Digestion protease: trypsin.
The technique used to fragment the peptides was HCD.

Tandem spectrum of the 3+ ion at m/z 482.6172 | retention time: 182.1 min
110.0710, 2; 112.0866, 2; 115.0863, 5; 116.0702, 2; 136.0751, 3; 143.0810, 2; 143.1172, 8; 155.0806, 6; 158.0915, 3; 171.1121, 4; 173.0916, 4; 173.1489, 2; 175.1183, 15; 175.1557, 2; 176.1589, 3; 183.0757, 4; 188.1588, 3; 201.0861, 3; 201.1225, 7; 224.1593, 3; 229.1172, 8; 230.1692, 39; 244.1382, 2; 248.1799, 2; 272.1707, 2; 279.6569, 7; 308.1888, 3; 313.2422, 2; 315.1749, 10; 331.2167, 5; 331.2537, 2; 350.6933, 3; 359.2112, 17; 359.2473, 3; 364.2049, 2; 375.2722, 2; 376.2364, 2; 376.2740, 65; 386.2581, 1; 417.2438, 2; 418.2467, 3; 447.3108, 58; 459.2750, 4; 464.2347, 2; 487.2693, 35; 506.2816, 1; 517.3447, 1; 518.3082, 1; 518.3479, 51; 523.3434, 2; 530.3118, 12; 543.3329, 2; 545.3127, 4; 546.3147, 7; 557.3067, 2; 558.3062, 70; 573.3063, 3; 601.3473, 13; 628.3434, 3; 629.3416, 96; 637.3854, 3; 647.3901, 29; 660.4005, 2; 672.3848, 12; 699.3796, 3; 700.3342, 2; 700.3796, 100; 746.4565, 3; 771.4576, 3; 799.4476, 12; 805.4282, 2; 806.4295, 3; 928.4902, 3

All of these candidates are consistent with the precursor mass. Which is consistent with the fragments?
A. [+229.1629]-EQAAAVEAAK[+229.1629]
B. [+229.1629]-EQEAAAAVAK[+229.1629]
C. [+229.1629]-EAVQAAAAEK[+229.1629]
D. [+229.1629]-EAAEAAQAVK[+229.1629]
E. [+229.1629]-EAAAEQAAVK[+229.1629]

It's A: [+229.1629]-EQAAAVEAAK[+229.1629]. Ion types: b and y; matched: 13 for A, 5 for B, 5 for C, 2 for D and 2 for E.

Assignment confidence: secure
Ions assigned:
y1+ 376.2740
y2+ 447.3108
y2++ 224.1593
y3+ 518.3479
y4+ 647.3901
y5+ 746.4565
b1+ 359.2112
b2+ 487.2693
b3+ 558.3062
b4+ 629.3416
b5+ 700.3796
b6+ 799.4476
b7+ 928.4902
y1-NH3+ 359.2473
a1+ 331.2167
a2+ 459.2750
a3+ 530.3118
a4+ 601.3473
a5+ 672.3848
a6+ 771.4576
AA-CO internal 115.0863
AA internal 143.0810
AV-CO internal 143.1172
AV internal 171.1121
EA-CO internal 173.0916
EA-H2O internal 183.0757
EA internal 201.0861
VE-CO internal 201.1225
VE internal 229.1172
intact tag 230.1692